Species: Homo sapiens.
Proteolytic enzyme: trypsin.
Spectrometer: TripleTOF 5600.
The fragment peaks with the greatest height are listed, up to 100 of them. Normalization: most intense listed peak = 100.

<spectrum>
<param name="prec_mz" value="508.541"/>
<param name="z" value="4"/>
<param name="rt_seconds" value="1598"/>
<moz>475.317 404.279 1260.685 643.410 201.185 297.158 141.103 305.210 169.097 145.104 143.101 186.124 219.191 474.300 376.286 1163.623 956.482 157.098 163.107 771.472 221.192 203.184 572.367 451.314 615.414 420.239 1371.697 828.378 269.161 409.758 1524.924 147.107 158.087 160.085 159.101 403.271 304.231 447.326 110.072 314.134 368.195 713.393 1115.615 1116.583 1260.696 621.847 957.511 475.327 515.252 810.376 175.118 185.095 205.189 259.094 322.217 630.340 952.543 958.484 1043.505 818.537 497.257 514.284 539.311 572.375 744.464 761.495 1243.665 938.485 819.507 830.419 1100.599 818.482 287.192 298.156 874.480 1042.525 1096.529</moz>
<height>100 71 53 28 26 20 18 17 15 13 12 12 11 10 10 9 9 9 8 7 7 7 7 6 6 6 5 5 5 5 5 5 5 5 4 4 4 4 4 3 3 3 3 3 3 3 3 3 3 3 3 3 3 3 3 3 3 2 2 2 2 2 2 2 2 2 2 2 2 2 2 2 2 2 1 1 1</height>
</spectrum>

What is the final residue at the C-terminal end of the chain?
Lysine (K)

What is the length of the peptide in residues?
14 residues long.

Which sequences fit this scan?
1. [+304.2054]-VAPAQPSEEGPGRK[+304.2054], probability 0.99

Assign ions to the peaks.
141.103 -> internal AP-CO | 169.097 -> internal AP | 305.210 -> intact tag | 314.134 -> internal PSE | 376.286 -> a1 | 404.279 -> b1 | 409.758 -> y5++ | 447.326 -> a2 | 451.314 -> y1 | 475.317 -> b2 | 572.367 -> b3 | 615.414 -> a4 | 621.847 -> y9-H2O++ | 643.410 -> b4 | 744.464 -> y4-NH3 | 761.495 -> y4 | 771.472 -> b5 | 1163.623 -> y8 | 1243.665 -> y9-NH3 | 1260.685 -> y9 | 1371.697 -> y10-NH3

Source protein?
Eukaryotic translation initiation factor 4B (EIF4B, P23588), residues 512 to 525.